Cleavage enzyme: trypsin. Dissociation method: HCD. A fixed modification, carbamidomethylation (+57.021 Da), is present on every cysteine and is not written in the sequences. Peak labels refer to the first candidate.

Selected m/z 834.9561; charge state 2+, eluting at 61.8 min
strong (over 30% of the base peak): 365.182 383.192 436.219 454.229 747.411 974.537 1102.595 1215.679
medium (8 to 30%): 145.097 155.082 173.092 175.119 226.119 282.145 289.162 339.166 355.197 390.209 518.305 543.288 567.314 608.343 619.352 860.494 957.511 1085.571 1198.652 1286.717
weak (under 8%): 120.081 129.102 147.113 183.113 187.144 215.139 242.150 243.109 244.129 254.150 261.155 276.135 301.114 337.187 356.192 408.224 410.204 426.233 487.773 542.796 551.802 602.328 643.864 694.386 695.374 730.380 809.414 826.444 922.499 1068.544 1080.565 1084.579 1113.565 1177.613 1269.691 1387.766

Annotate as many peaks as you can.
* 175.119 = y1
* 289.162 = y2
* 390.209 = y3
* 518.305 = y4
* 619.352 = y5
* 747.411 = y6
* 860.494 = y7
* 974.537 = y8
* 487.773 = y8^2
* 1102.595 = y9
* 551.802 = y9^2
* 1215.679 = y10
* 608.343 = y10^2
* 1286.717 = y11
* 643.864 = y11^2
* 1387.766 = y12
* 694.386 = y12^2
* 282.145 = b3
* 383.192 = b4
* 454.229 = b5
* 567.314 = b6
* 695.374 = b7
* 809.414 = b8
* 922.499 = b9
* 602.328 = y5-NH3
* 730.380 = y6-NH3
* 957.511 = y8-NH3
* 1084.579 = y9-H2O
* 1085.571 = y9-NH3
* 542.796 = y9-H2O^2
* 543.288 = y9-NH3^2
* 1198.652 = y10-NH3
* 1269.691 = y11-NH3
* 365.182 = b4-H2O
* 436.219 = b5-H2O
* 183.113 = a2
* 254.150 = a3
* 355.197 = a4
* 426.233 = a5
* 826.444 = precursor-NH3^2
* 145.097 = internal-AT-CO
* 155.082 = internal-AT-H2O
* 173.092 = internal-AT
* 226.119 = internal-ATA-H2O
* 242.150 = internal-LQ
* 243.109 = internal-QN
* 244.129 = internal-ATA
* 356.192 = internal-LQN

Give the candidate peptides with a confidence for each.
(-17.03)-QVATALQNLQTKTNR 99%

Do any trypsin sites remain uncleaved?
1, C-terminal to K12.